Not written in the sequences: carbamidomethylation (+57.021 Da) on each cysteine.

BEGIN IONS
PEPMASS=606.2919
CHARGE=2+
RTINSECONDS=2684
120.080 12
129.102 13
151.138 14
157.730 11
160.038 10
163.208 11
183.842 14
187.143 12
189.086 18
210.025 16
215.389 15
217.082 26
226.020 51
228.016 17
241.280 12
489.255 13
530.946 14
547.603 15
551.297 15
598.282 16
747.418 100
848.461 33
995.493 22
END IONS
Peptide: SEM[+15.9949]TPEELQK[+4.0251], likely
Precursor neutral mass: 1210.569 Da
Fragment matches: [(151.138, "y(1)"), (747.418, "y(6)"), (848.461, "y(7)"), (995.493, "y(8)"), (217.082, "b(2)"), (189.086, "a(2)")]

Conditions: The sample is from Homo sapiens. Sample details: strain: HEK293T; material: cells; extract: FLAG pull-down of PP7-tagged RNA. Protease used: trypsin. How were the spectra acquired? On Orbitrap Fusion, using HCD.